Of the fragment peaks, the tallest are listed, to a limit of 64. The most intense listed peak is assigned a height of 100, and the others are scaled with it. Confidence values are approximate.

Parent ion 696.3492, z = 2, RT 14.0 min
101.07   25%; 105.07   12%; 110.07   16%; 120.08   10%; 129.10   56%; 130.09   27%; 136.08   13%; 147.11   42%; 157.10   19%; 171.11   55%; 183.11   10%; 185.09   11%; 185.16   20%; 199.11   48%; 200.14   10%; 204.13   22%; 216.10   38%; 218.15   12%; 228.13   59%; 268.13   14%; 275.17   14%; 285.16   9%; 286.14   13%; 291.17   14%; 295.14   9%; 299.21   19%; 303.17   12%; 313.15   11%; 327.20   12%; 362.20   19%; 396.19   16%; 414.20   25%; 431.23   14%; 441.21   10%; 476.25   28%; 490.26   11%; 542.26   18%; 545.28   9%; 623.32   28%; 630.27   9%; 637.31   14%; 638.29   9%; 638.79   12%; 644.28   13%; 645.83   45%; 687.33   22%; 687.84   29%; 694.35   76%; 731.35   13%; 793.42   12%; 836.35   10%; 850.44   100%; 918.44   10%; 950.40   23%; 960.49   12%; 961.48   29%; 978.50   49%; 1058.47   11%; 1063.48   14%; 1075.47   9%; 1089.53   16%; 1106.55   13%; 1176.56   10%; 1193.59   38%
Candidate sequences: {"TPSQQGVAFNSGAK": 0.99}
PTMs: none | Elemental formula: C59H94N18O21 | Precursor error: -0.2 ppm | Explained intensity: 75% | Backbone bonds with an ion: 13 of 13 | Protein's organism: Homo sapiens | Measured neutral mass: 1390.684 Da | Order not shown by the fragments: none
Ion assignments:
147.11,y1
218.15,y2
275.17,y3
362.20,y4
476.25,y5
623.32,y6
694.35,y7
793.42,y8
850.44,y9
978.50,y10
1193.59,y12
645.83,y13^2+
199.11,b2
286.14,b3
414.20,b4
542.26,b5
129.10,y1-H2O
130.09,y1-NH3
200.14,y2-H2O
960.49,y10-H2O
961.48,y10-NH3
1089.53,y11-NH3
1176.56,y12-NH3
637.31,y13-NH3^2+
268.13,b3-H2O
396.19,b4-H2O
171.11,a2
687.84,precursor-NH3^2+
157.10,internal GV
185.09,internal PS
216.10,internal SQ
228.13,internal GVA
285.16,internal QGV
295.14,internal PSQ-H2O
313.15,internal PSQ
441.21,internal PSQQ
101.07,immonium Q
120.08,immonium F

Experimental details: The sample derives from Homo sapiens. The sample: run type: fraction series; strain: Hep3B; material: cells; health: hepatocellular carcinoma; method: Q Exactive, data-dependent LC-MS/MS; fraction: fraction 24. For these spectra the fragmentation method was HCD.